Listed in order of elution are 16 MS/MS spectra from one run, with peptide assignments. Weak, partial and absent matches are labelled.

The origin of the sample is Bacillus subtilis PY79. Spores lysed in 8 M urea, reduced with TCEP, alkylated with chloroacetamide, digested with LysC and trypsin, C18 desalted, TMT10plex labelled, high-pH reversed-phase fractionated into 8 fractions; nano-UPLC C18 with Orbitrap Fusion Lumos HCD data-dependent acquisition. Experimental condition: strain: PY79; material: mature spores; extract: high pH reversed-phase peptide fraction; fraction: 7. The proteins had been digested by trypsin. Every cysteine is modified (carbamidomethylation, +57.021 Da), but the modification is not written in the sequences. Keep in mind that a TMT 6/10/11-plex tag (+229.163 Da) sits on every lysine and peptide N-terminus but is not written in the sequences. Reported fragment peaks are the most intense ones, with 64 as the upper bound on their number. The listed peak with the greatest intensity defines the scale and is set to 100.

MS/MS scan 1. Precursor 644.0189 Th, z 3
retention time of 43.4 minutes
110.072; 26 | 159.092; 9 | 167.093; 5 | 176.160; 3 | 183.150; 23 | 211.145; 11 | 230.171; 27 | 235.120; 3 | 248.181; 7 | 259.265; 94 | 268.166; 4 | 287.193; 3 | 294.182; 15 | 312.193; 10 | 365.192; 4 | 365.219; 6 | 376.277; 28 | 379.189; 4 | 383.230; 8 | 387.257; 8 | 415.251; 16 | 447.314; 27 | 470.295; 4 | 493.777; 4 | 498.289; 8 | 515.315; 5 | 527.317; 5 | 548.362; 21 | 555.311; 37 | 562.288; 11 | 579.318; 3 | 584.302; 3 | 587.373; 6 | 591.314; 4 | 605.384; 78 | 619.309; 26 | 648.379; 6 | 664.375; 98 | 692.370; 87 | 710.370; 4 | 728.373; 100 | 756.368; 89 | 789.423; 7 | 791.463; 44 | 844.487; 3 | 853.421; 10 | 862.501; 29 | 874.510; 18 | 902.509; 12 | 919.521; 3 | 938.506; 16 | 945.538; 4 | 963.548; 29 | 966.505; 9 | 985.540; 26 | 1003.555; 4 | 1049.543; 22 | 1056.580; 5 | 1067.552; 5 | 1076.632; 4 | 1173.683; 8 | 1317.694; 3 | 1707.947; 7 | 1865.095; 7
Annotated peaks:
728.37 → a5
756.37 → b5
692.37 → b5-CH4SO
605.38 → y4
791.46 → y5
555.31 → b4-CH4SO
862.50 → y6
963.55 → y7
376.28 → y1
230.17 → cleaved tag
447.31 → y2
619.31 → b4
110.07 → immonium H
183.15 → int. PL-CO
1049.54 → b8-H2O
548.36 → y3
938.51 → a7
415.25 → b2
294.18 → int. PLT-H2O
902.51 → b7-CH4SO
211.15 → int. PL
562.29 → b3
853.42 → b6
312.19 → int. PLT
159.09 → immonium W
966.51 → b7
387.26 → a2
498.29 → b3-CH4SO
1173.68 → y9
383.23 → int. PLTA
789.42 → b6-CH4SO
587.37 → y4-H2O
1067.55 → b8
1003.56 → b8-CH4SO
1076.63 → y8
945.54 → y7-H2O
591.31 → a4
287.19 → b1
235.12 → int. HP
1317.69 → b11-CH4SO
844.49 → y6-H2O
Top candidate: GQM(ox)GHPLTAWGTAK isolated at M+1 - almost certain
Monoisotopic mass: 1928.0344 Da; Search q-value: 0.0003

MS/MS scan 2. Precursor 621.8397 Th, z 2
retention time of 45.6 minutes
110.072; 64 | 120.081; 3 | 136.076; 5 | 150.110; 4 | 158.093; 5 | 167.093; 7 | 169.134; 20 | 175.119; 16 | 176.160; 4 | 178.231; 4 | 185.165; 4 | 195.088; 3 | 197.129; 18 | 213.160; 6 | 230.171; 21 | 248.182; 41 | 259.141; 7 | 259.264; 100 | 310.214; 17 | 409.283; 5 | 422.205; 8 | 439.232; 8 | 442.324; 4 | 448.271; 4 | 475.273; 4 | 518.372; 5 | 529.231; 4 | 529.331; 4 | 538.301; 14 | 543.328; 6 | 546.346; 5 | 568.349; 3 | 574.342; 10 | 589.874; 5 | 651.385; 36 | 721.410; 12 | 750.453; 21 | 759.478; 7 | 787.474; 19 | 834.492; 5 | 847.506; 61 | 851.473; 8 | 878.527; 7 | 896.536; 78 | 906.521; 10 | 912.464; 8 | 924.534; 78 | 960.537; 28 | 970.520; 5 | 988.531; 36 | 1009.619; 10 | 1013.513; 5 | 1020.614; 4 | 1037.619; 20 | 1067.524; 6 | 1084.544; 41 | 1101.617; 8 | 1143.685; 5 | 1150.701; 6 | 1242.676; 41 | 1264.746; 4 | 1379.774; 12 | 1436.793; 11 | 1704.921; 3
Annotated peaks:
1242.68 → p
230.17 → cleaved tag
175.12 → y1
721.41 → b5
574.34 → b4
912.46 → y8
158.09 → y1-NH3
546.35 → a4
834.49 → b6
475.27 → b3
120.08 → immonium F
Top candidate: TSGVFIM(diox)AR - about even

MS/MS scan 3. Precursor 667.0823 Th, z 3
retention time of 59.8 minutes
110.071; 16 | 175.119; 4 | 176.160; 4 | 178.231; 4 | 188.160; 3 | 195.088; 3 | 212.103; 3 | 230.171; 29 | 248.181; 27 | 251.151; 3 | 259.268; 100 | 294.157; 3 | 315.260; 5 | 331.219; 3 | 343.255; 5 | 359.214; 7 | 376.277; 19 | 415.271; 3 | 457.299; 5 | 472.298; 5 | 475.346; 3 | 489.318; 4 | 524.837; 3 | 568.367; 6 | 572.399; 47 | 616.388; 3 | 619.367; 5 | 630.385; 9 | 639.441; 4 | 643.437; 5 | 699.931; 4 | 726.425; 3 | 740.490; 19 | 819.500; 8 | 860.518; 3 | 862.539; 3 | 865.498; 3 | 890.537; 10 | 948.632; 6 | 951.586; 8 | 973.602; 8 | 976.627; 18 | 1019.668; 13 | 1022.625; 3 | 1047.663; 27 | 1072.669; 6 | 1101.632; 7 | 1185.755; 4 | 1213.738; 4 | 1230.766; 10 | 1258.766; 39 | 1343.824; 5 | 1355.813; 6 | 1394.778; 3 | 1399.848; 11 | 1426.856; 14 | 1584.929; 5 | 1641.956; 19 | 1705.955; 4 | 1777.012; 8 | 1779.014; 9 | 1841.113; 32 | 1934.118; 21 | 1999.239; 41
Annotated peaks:
572.40 → y3
1258.77 → b7
230.17 → cleaved tag
1047.66 → b5
376.28 → y1
740.49 → y5
976.63 → b4
1426.86 → b9
1019.67 → a5
1230.77 → a7
951.59 → y7
359.21 → b1
1355.81 → b8
948.63 → a4
643.44 → y4
619.37 → b3
472.30 → b2
1022.63 → y8
475.35 → y2
331.22 → a1
Top candidate: ELFKAPNPAPVK isolated at M+1 - almost certain
Monoisotopic mass: 1997.2282 Da; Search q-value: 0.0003

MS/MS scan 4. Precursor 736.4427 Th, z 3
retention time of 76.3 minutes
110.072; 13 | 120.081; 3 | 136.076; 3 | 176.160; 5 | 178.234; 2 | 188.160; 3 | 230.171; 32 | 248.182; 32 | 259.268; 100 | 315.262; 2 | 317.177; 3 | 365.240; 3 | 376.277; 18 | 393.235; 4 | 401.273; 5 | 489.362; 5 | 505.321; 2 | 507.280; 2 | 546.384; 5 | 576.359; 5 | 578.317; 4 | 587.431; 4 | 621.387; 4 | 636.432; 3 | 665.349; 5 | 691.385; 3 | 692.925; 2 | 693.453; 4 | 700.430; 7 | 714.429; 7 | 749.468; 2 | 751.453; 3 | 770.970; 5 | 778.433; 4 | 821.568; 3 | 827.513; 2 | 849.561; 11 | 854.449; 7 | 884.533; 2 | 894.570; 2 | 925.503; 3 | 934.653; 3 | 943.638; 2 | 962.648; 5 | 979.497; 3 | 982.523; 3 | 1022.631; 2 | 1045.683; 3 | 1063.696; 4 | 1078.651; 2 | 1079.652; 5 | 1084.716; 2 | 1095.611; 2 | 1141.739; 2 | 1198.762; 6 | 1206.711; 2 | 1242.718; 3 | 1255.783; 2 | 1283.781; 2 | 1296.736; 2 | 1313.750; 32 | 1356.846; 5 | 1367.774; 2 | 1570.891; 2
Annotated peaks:
230.17 → cleaved tag
376.28 → y1
849.56 → b3
489.36 → y2
962.65 → b4
1063.70 → b5
587.43 → b1
821.57 → a3
751.45 → y4
136.08 → immonium Y
636.43 → y3
120.08 → immonium F
934.65 → a4
1045.68 → b5-H2O
692.93 → b8++
1283.78 → b7
1255.78 → a7
1570.89 → b10
Top candidate: KVYITYGTADFLK isolated at M+1 - almost certain
Monoisotopic mass: 2205.3018 Da; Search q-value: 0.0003

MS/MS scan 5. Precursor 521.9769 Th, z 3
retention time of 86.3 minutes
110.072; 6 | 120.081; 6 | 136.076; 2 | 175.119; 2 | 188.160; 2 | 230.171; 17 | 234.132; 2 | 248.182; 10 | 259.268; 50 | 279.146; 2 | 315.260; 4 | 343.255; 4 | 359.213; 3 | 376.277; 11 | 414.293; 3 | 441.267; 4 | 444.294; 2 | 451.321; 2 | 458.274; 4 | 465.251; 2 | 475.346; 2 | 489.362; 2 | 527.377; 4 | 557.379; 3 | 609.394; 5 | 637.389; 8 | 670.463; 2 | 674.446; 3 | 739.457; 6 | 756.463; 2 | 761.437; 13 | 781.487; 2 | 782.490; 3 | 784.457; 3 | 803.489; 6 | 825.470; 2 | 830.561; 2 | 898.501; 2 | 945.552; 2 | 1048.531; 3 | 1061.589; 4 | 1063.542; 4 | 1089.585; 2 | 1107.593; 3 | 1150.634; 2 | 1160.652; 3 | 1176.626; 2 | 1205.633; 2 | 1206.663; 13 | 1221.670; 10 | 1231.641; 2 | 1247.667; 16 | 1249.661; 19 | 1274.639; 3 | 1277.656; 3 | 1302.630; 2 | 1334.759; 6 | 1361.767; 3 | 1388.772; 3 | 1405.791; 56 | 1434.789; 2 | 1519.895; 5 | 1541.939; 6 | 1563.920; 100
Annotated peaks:
1563.92 → p
230.17 → cleaved tag
376.28 → y1
1221.67 → y8
120.08 → immonium F
739.46 → y4
343.26 → b1
1061.59 → a7
527.38 → b3
315.26 → a1
674.45 → b4
414.29 → b2
1089.59 → b7
475.35 → y2
825.47 → b5
136.08 → immonium Y
1150.63 → y7
Top candidate: IALFEYTVK and a sodium ion in place of a proton (+21.982 Da), position not fixed by the fragments - about even

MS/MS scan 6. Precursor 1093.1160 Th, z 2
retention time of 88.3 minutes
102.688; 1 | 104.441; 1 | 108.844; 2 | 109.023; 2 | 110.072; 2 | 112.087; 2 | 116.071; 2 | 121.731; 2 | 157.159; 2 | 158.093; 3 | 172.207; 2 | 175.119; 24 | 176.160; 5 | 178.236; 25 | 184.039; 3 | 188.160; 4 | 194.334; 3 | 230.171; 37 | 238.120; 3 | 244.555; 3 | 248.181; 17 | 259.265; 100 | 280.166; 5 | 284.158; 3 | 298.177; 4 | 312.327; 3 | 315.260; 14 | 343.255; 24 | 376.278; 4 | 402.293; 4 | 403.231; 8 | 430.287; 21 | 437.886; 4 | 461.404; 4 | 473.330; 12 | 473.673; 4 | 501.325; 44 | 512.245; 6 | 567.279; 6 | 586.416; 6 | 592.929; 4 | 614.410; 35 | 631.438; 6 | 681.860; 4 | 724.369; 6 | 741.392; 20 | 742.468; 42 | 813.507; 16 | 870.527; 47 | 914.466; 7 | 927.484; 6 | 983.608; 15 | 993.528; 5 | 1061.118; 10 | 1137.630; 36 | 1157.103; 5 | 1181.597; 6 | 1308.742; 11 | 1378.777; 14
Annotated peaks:
870.53 → b7
501.33 → b3
742.47 → b5
230.17 → cleaved tag
1137.63 → y11-CH4SO
614.41 → b4
343.26 → b1
175.12 → y1
430.29 → b2
741.39 → y7-CH4SO
813.51 → b6
983.61 → b8
315.26 → a1
1378.78 → y14-CH4SO
473.33 → a3
403.23 → y3
586.42 → a4
280.17 → int. PLS-H2O
298.18 → int. PLS
402.29 → a2
158.09 → y1-NH3
112.09 → immonium R-NH3
Top candidate: LSALQAGLPLSVPGM(ox)TIDR isolated at M+1 - more likely than not / LSALQAGLPLSVP(ox)GMTIDR isolated at M+1 - less likely

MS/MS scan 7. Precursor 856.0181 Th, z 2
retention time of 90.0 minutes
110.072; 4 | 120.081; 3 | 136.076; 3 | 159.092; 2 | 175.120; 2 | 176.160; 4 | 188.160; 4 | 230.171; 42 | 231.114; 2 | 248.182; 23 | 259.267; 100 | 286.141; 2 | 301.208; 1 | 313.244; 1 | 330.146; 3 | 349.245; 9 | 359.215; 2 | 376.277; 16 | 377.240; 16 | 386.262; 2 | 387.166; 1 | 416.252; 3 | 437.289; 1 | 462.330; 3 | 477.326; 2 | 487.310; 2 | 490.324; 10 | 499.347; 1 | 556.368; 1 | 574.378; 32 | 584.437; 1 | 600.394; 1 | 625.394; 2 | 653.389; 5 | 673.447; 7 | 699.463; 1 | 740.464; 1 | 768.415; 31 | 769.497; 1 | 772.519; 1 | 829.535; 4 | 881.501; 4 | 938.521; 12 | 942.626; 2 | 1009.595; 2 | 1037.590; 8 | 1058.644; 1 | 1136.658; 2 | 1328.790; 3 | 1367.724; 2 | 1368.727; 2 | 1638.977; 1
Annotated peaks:
230.17 → cleaved tag
574.38 → y3
768.42 → b4
377.24 → b1
376.28 → y1
938.52 → b6
490.32 → b2
349.25 → a1
1037.59 → b7
673.45 → y4
653.39 → b3
881.50 → b5
829.54 → y6
462.33 → a2
120.08 → immonium F
136.08 → immonium Y
1136.66 → b8
1009.60 → a7
477.33 → y2
625.39 → a3
942.63 → y7
286.14 → int. DIG
772.52 → y5
556.37 → y3-H2O
Top candidate: FLYDIGVVPTK isolated at M+1 - almost certain
Monoisotopic mass: 1709.0169 Da; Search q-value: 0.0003

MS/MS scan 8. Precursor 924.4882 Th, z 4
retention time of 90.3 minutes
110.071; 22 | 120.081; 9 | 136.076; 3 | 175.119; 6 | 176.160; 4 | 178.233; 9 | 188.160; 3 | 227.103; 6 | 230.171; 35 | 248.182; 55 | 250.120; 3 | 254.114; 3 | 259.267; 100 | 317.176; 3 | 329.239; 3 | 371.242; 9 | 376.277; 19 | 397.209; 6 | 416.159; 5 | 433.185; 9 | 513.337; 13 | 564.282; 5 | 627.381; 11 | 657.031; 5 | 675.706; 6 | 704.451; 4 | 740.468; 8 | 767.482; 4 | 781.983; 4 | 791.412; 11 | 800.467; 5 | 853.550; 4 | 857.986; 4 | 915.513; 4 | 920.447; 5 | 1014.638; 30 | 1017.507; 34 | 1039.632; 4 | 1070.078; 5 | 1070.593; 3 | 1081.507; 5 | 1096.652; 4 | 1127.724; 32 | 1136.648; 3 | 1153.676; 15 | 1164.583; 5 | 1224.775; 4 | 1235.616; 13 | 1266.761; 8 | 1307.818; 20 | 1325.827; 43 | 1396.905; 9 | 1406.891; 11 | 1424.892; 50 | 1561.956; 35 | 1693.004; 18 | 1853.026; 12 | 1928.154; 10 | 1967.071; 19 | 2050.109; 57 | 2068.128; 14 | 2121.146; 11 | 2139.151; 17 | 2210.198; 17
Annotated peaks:
2050.11 → b14-H2O
1424.89 → b9
1325.83 → b8
1561.96 → b10
230.17 → cleaved tag
1017.51 → y9-CH4SO
1127.72 → b6
1014.64 → b5
110.07 → immonium H
1307.82 → b8-H2O
1967.07 → b13
1693.00 → b11
2139.15 → b15
2210.20 → b16
2068.13 → b14
1235.62 → y11-CH4SO
1853.03 → b12
2121.15 → b15-H2O
1406.89 → b9-H2O
791.41 → y7-CH4SO
120.08 → immonium F
371.24 → y3-CH4SO
1396.91 → a9
227.10 → int. PE
175.12 → y1
1081.51 → y9
920.45 → y8-CH4SO
1070.08 → b15++
1224.78 → b7
Top candidate: KQGIELPTVHMCNTAAAIAFPEFSADM(ox)IR isolated at M+2 - highly likely
Monoisotopic mass: 3691.8930 Da; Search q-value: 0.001

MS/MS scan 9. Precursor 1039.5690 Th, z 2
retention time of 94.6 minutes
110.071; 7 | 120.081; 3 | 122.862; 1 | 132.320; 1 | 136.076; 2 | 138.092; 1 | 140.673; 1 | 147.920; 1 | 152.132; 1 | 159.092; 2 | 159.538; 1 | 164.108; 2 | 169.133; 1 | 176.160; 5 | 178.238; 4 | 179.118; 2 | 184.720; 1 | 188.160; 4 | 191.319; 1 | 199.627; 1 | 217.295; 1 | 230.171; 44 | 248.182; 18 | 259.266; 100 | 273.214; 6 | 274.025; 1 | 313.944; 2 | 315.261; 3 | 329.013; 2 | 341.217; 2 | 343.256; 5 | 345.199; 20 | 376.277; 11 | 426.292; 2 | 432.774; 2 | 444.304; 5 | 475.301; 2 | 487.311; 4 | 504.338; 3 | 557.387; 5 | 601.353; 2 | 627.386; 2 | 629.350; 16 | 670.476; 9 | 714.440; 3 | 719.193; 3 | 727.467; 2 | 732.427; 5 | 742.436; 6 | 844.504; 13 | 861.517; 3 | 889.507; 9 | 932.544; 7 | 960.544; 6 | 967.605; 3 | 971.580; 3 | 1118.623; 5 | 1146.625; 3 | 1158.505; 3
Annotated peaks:
230.17 → cleaved tag
345.20 → b1
629.35 → b4
376.28 → y1
889.51 → b6
932.54 → y6
742.44 → b5
960.54 → b7
732.43 → y4
1118.62 → y7
487.31 → a3
714.44 → a5
1146.63 → b8
120.08 → immonium F
504.34 → y2
601.35 → y3-NH3
159.09 → immonium W
Top candidate: N(deam)GLNIFAWTVNNQK - almost certain
Monoisotopic mass: 2077.1362 Da; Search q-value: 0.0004

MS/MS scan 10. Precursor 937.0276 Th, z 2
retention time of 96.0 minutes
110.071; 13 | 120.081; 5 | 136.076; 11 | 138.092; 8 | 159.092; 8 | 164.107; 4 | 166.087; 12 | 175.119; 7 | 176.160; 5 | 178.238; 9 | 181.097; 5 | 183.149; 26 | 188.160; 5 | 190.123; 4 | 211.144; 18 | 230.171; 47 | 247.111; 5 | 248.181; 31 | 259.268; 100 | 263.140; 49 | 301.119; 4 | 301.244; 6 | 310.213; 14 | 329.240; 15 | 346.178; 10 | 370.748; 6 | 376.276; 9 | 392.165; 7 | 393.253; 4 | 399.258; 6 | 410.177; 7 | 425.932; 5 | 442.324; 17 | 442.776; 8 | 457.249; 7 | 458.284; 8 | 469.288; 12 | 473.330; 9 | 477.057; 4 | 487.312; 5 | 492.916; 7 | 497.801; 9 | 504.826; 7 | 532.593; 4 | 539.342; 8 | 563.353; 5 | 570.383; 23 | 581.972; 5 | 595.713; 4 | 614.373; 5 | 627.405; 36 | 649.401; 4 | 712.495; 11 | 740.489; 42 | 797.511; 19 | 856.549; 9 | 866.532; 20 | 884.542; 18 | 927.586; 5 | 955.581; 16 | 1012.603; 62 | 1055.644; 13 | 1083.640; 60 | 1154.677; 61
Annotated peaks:
1012.60 → b9
1154.68 → b11
1083.64 → b10
263.14 → y2
230.17 → cleaved tag
740.49 → b5
627.41 → b4
183.15 → int. PI-CO
570.38 → b3
866.53 → b7-H2O
797.51 → b6
884.54 → b7
211.14 → int. PI
442.32 → b2
955.58 → b8
329.24 → b1
310.21 → int. PIV
1055.64 → a10
166.09 → y1
712.50 → a5
346.18 → y3-CH4SO
856.55 → a7
457.25 → int. PIVM(ox)
410.18 → y3
392.17 → y3-H2O
301.24 → a1
120.08 → immonium F
247.11 → int. VM(ox)
927.59 → a8
Top candidate: VLQGIGSAGAAPIVM(ox)PF - almost certain
Monoisotopic mass: 1872.0382 Da; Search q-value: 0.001

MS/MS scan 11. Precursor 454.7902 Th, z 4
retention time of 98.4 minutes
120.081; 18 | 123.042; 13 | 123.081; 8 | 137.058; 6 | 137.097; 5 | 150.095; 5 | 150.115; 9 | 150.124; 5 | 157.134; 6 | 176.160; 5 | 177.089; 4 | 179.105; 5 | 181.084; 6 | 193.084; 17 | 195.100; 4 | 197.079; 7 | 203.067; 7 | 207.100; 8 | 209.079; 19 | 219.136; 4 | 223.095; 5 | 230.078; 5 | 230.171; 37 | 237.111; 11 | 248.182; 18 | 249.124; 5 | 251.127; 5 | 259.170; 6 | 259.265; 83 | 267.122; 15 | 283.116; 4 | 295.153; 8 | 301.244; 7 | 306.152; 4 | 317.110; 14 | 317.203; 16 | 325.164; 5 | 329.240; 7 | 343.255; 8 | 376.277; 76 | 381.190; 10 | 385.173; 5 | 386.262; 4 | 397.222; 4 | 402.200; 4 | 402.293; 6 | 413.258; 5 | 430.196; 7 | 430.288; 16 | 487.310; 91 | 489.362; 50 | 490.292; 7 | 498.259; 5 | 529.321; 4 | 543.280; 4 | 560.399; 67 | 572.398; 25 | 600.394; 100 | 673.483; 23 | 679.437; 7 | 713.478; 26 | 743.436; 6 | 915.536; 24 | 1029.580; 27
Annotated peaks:
600.39 → b4
487.31 → b3
376.28 → y1
560.40 → y3
489.36 → y2
230.17 → cleaved tag
1029.58 → b8
713.48 → b5
572.40 → a4
915.54 → b7
673.48 → y4
430.29 → b2
317.20 → b1
317.11 → int. SDN
203.07 → int. SD
430.20 → int. ISDN
402.29 → a2
230.08 → int. DN
Top candidate: SIGLISDNLLALK isolated at M+1 - almost certain
Monoisotopic mass: 1814.1283 Da; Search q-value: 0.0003

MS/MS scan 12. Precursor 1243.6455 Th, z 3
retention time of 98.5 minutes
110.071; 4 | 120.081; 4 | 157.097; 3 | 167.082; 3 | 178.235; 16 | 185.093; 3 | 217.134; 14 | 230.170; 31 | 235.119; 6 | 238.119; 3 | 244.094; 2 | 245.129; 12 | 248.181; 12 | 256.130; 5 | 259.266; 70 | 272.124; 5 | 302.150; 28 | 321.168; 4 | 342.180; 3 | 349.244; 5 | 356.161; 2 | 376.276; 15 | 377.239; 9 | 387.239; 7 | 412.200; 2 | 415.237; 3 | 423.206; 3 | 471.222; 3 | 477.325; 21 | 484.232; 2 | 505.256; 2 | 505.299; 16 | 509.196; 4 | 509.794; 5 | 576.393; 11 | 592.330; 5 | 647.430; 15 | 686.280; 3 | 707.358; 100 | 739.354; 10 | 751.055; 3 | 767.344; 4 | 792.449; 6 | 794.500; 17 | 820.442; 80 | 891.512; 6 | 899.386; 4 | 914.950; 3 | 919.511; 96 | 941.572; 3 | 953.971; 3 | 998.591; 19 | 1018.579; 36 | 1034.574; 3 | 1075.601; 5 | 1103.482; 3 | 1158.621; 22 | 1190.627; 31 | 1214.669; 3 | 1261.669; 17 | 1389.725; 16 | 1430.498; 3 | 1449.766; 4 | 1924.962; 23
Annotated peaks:
707.36 → b4
919.51 → b6
820.44 → b5
1018.58 → b7
230.17 → cleaved tag
1190.63 → b9
302.15 → int. PFG
1924.96 → y16
1158.62 → y8
477.33 → y2
998.59 → y7
794.50 → y5
1261.67 → b10
1389.73 → b11
505.30 → b2
376.28 → y1
647.43 → y4
217.13 → int. PF-CO
245.13 → int. PF
576.39 → y3
377.24 → b1
235.12 → int. PH
891.51 → a6
792.45 → a5
349.24 → a1
272.12 → int. VGD
592.33 → b3
1075.60 → b8
256.13 → int. PSA
120.08 → immonium F
110.07 → immonium H
1449.77 → y11
941.57 → y6
238.12 → int. PSA-H2O
167.08 → int. PS-H2O
185.09 → int. PS
953.97 → y16-H2O++
157.10 → int. VG
423.21 → int. GFFA
415.24 → int. PFGI
244.09 → int. GDA
Top candidate: FQSDIVVGDAQPFGIPSAYGGPHCGFFAVTK isolated at M+1 - almost certain
Monoisotopic mass: 3726.8910 Da; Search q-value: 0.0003

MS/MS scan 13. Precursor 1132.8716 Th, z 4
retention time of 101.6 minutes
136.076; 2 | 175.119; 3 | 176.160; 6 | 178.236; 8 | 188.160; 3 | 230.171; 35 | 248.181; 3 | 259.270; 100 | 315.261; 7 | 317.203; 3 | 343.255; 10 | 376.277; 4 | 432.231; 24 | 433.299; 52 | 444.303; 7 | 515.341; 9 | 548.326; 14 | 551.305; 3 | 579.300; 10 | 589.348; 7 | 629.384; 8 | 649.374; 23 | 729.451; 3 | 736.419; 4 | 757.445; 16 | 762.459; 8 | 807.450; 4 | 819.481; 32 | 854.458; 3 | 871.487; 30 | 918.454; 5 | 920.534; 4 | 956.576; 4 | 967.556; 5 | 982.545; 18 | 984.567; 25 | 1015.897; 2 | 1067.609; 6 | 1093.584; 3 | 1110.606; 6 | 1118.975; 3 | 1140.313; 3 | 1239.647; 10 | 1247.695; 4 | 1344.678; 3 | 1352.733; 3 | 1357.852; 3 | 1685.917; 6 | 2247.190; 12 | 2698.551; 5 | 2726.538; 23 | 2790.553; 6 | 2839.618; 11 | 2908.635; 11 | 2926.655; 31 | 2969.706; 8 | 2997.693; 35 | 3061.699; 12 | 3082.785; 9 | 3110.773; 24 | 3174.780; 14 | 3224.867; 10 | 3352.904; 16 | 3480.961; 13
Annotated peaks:
433.30 → y2
230.17 → cleaved tag
2997.69 → b22-CH4SO
819.48 → y6
2926.66 → b21-CH4SO
871.49 → b6
984.57 → b7
3110.77 → b23-CH4SO
649.37 → y4
2726.54 → b19-CH4SO
982.55 → y7
3352.90 → b25-CH4SO
757.45 → b5
3174.78 → b23
548.33 → y3
3480.96 → b26-CH4SO
3061.70 → b22
2839.62 → b20-CH4SO
343.26 → b1
1239.65 → y9
515.34 → b3
629.38 → b4
762.46 → y5
444.30 → b2
315.26 → a1
1110.61 → y8
1067.61 → b8-CH4SO
2790.55 → b19
956.58 → a7
376.28 → y1
1093.58 → y8-NH3
1352.73 → y10
854.46 → b6-NH3
729.45 → a5
136.08 → immonium Y
Top candidate: LTANQNLM(ox)IANVSSDKKEEISALIEQYGLTDGK isolated at M+2 - highly likely / LTANQNLM(ox)IAN(deam)VSSDKKEEISALIEQYGLTDGK isolated at M+1 - less likely
Monoisotopic mass: 4525.4761 Da; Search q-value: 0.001

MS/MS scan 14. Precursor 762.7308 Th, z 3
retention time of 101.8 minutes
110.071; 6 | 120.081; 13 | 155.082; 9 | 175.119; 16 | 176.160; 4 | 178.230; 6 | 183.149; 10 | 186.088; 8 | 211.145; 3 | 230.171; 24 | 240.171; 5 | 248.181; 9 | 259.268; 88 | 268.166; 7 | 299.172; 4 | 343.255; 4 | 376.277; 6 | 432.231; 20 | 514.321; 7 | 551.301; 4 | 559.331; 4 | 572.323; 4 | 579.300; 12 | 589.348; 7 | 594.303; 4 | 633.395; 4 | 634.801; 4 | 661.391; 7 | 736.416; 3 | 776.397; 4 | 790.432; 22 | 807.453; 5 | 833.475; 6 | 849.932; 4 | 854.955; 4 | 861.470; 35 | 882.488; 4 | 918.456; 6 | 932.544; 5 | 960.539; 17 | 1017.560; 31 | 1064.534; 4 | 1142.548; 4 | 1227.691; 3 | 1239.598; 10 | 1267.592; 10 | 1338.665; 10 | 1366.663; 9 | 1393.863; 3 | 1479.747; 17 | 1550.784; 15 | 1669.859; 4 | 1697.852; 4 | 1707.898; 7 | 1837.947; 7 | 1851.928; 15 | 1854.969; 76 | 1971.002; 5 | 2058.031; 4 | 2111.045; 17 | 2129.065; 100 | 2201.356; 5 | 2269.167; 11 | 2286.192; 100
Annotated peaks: -
Top candidate: no reliable match

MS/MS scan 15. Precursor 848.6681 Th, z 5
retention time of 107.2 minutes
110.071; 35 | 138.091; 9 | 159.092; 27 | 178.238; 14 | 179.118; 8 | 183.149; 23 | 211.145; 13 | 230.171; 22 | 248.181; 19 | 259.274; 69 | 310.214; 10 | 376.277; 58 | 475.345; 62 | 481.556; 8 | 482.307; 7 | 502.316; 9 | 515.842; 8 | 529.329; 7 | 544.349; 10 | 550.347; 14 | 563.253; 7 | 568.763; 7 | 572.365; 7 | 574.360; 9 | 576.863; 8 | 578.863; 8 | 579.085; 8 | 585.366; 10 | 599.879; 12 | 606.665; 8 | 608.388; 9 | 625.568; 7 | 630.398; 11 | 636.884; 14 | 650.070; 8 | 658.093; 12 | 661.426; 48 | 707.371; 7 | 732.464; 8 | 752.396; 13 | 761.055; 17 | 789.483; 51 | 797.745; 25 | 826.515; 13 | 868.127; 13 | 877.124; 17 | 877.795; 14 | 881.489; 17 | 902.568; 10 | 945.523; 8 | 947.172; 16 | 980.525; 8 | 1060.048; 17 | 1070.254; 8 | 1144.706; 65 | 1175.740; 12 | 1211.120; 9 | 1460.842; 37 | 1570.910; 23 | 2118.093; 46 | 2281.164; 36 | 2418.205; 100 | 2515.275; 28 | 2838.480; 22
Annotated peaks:
2418.21 → b17
1144.71 → b6
475.35 → y2
376.28 → y1
789.48 → y5
661.43 → y3
2118.09 → b15
1460.84 → b9
2281.16 → b16
110.07 → immonium H
2515.28 → b18
159.09 → immonium W
183.15 → int. PL-CO
230.17 → cleaved tag
2838.48 → b21
761.06 → b16+++
881.49 → y22+++
636.88 → b7++
211.15 → int. PL
310.21 → int. PIV
902.57 → y6
732.46 → y4
606.67 → b12+++
Top candidate: SKEIIDQTSHYGANN(deam)YHPLPIVISEALGAWVK - about even / SKEIIDQTSHYGAN(deam)NYHPLPIVISEALGAWVK - less likely

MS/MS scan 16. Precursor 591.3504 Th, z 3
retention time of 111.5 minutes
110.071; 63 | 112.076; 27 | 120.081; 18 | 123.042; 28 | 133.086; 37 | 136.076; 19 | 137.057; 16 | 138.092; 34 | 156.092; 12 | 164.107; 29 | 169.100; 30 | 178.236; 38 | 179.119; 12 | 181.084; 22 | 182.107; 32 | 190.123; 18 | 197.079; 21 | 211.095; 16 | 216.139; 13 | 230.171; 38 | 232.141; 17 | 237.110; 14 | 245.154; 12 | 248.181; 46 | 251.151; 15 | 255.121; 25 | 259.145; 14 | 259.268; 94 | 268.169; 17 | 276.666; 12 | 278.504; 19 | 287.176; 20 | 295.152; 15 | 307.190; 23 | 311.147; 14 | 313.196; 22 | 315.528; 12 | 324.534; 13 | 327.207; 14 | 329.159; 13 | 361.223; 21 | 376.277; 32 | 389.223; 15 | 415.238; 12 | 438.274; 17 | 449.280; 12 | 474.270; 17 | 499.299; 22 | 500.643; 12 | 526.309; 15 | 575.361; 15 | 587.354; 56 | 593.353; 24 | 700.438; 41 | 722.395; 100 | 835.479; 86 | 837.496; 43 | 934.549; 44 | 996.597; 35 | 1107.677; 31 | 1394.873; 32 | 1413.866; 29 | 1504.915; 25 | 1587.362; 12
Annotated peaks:
722.40 → b4
835.48 → b5
110.07 → immonium H
587.35 → y5
934.55 → b6
837.50 → y7
700.44 → y6
230.17 → cleaved tag
593.35 → b3
136.08 → immonium Y
232.14 → y2
474.27 → y4
Top candidate: SYLELVHLLLEGR isolated at M+1 - almost certain
Monoisotopic mass: 1770.0243 Da; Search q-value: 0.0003